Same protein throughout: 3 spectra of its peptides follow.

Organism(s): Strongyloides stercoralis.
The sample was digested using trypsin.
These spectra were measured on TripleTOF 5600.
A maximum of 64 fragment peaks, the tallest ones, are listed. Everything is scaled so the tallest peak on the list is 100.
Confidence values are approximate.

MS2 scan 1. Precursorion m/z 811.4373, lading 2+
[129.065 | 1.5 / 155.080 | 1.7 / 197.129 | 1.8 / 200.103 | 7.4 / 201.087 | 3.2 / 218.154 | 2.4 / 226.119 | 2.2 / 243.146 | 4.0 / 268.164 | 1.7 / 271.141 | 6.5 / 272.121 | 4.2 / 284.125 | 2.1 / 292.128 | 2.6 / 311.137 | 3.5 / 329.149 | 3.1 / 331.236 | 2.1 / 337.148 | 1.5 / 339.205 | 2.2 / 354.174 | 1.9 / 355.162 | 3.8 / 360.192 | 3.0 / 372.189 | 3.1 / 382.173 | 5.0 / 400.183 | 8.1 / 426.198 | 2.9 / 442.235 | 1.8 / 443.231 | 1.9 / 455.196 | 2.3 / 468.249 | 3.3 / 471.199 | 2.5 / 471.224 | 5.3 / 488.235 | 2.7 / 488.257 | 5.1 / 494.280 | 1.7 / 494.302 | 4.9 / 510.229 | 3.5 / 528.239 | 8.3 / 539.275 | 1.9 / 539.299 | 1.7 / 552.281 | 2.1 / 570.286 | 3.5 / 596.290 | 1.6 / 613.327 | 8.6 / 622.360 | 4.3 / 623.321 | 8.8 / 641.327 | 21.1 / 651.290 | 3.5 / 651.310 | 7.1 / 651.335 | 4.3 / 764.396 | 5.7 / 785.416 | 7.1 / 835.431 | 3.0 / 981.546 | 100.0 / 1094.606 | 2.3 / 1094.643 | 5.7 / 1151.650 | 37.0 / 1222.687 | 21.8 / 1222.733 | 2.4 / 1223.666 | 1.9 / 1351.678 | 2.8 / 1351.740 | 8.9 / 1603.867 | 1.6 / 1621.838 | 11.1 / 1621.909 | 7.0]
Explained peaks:
| m/z | ion |
|---|---|
| 129.065 | b2 |
| 197.129 | internal PV |
| 200.103 | b3 |
| 201.087 | internal AE |
| 218.154 | y2 |
| 243.146 | a4 |
| 268.164 | internal GLP |
| 271.141 | b4 |
| 292.128 | internal YQ |
| 329.149 | internal GAAE |
| 331.236 | y3 |
| 339.205 | internal AGLP |
| 360.192 | internal PVY |
| 372.189 | a5 |
| 382.173 | b5-H2O |
| 400.183 | b5 |
| 455.196 | internal YQY |
| 471.224 | b6 |
| 494.302 | y4 |
| 510.229 | b7-H2O |
| 528.239 | b7 |
| 539.299 | y9-NH3++ |
| 622.360 | y5 |
| 623.321 | b8-H2O |
| 641.327 | b8 |
| 764.396 | internal PVYQYI |
| 785.416 | y6 |
| 981.546 | y8 |
| 1094.606 | y9 |
| 1151.650 | y10 |
| 1222.687 | y11 |
| 1351.740 | y12 |
Top candidate: AGAAEAGLPVYQYIAK (prob. 0.99)

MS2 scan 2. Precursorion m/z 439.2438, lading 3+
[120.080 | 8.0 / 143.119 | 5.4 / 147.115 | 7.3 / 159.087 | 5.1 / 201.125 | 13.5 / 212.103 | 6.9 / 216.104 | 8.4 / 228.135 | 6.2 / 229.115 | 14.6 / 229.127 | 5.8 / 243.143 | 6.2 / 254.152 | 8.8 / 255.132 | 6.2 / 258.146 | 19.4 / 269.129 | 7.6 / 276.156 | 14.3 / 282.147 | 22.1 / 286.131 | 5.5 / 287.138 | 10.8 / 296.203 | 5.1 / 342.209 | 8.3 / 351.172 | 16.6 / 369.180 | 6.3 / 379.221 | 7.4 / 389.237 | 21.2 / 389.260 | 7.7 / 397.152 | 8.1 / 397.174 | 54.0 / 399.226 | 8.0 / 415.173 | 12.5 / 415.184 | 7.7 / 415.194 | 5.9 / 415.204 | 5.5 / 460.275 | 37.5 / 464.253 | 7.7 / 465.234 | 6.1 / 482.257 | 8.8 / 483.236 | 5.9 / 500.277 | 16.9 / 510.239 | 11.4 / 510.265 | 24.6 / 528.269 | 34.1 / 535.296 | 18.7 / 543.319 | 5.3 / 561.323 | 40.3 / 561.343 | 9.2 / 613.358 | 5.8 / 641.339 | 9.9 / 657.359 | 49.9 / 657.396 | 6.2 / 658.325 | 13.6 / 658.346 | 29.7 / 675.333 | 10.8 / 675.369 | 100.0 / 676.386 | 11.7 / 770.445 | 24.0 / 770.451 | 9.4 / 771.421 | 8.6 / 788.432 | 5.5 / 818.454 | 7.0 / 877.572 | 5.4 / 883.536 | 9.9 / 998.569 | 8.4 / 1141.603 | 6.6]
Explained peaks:
| m/z | ion |
|---|---|
| 147.115 | y1 |
| 228.135 | internal LN |
| 258.146 | y2-H2O |
| 276.156 | y2 |
| 282.147 | b3-H2O |
| 389.237 | y3 |
| 397.174 | b4-H2O |
| 399.226 | internal GLDL |
| 415.184 | b4 |
| 460.275 | y4 |
| 500.277 | y9-NH3++ |
| 510.265 | b5-H2O |
| 528.269 | b5 |
| 543.319 | y5-H2O |
| 561.323 | y5 |
| 613.358 | a6 |
| 641.339 | b6 |
| 657.359 | y6-H2O |
| 658.346 | y6-NH3 |
| 675.369 | y6 |
| 770.445 | y7-H2O |
| 771.421 | y7-NH3 |
| 883.536 | y8-H2O |
| 998.569 | y9-H2O |
Top candidate: EGLDLLNTAIEK (prob. 0.99)

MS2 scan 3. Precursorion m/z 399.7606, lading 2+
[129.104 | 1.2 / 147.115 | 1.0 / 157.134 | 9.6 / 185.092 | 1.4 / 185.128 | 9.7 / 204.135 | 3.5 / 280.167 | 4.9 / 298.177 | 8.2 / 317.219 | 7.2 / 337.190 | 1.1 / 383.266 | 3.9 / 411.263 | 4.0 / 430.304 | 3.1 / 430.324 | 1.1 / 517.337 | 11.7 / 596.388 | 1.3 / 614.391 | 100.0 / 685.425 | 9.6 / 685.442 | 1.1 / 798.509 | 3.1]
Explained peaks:
| m/z | ion |
|---|---|
| 129.104 | y1-H2O |
| 147.115 | y1 |
| 157.134 | a2 |
| 185.092 | internal PS |
| 185.128 | b2 |
| 204.135 | y2 |
| 280.167 | internal PSL-H2O |
| 298.177 | internal PSL |
| 317.219 | y3 |
| 411.263 | internal PSLI |
| 430.304 | y4 |
| 517.337 | y5 |
| 614.391 | y6 |
| 685.425 | y7 |
| 798.509 | parent |
Top candidate: IAPSLIGK (prob. 0.99)

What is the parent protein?
Enolase (A0A0K0EI07).

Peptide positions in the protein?
IAPSLIGK (73-80), AGAAEAGLPVYQYIAK (121-136), EGLDLLNTAIEK (222-233).

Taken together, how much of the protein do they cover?
They cover 8% of the protein, 36 of its 434 residues.